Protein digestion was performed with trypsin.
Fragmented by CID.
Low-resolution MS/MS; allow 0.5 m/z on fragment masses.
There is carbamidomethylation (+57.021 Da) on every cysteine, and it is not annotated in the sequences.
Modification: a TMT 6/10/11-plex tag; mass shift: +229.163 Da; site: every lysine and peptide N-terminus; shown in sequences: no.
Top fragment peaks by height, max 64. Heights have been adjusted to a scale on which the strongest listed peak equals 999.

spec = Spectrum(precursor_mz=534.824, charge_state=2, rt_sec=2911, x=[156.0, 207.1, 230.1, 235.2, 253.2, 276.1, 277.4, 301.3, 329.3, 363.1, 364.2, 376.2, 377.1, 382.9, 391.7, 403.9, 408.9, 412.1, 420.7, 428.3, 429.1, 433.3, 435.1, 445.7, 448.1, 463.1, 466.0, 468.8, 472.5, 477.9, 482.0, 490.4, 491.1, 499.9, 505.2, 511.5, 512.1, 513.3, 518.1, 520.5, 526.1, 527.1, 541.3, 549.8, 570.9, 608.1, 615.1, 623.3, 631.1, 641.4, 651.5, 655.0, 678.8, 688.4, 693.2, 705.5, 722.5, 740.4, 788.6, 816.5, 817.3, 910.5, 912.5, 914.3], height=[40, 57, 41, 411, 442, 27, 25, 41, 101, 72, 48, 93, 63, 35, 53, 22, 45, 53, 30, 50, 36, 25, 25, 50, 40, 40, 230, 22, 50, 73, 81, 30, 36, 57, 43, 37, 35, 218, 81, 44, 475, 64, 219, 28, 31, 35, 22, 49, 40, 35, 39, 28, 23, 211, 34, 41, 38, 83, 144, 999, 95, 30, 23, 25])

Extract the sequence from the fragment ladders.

Charge 2+ and m/z 534.824 put the neutral mass of the precursor at 1067.633 Da.

y series, C-terminal end first, starting from the mass of water plus a proton (19.018):
y2 253.2: +234.2 = possibly A + Y, or F + S, or H + P, or M(+15.99) + S (order not shown)
y? 641.4: +388.2 = a gap, not read here
y? 740.4: +99.0 = V
Whole peptide (MH+) minus the last y ion: 328.2 = V with the terminal +229.16

Starting from a proton (1.007), the b series reads from the N-terminus:
b1 329.3: +328.3 = V with the terminal +229.16
b2 428.3: +99.0 = V
b3 541.3: +113.0 = L/I
b4 688.4: +147.1 = F
b5 816.5: +128.1 = Q
Beyond the last b ion, up to the whole peptide (MH+, less water): 234.1 = possibly A + Y, or F + S, or H + P, or M(+15.99) + S (order not shown)

Together the steps give VVLFQ[gap 234.2], with each open stretch written as its mass. Leu and Ile weigh the same, so both are written L.

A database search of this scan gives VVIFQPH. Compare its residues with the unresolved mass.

234.2 Da is PH, whose residues add up to 234.112.
The peptide's calculated mass is 1067.633 Da.

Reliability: high, 99%
Fragment annotation:
y(2)-H2O	235.2
y(2)	253.2
a(1)	301.3
b(1)	329.3
y(3)-H2O	363.1
b(2)	428.3
a(3)	513.3
p-H2O^2+	526.1
b(3)	541.3
y(5)	641.4
b(4)	688.4
y(6)	740.4
a(5)	788.6
b(5)	816.5